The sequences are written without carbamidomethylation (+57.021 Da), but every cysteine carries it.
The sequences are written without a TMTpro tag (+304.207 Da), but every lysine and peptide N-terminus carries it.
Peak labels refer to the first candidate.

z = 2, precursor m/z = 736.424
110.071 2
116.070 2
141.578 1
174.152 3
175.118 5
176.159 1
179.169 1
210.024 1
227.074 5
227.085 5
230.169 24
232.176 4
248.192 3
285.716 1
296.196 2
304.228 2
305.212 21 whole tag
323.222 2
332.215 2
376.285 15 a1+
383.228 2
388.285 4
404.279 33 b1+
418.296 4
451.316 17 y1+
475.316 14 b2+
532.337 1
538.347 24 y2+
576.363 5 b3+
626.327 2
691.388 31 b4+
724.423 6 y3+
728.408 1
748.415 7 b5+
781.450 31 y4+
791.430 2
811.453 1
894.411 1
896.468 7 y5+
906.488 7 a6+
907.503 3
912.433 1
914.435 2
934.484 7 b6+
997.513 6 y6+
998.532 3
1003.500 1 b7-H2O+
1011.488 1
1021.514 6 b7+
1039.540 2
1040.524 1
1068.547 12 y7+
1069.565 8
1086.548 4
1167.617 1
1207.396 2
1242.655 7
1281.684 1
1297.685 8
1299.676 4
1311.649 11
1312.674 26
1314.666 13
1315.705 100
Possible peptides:
#1 VATDGWSK, confident, 99%
Modifications: only the fixed ones
Formula: C54[13C]14H108N12[15N]4O19
Calculated mass: 1470.8328 Da
Explained intensity: 47%
Bonds covered: 7 of 7
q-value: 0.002
Precursor neutral mass: 1470.833 Da
Stretches of unproven order: none

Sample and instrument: Proteolysis: trypsin. These spectra were measured on Orbitrap Exploris 480. Note that fragments of known charge are reported as if singly charged.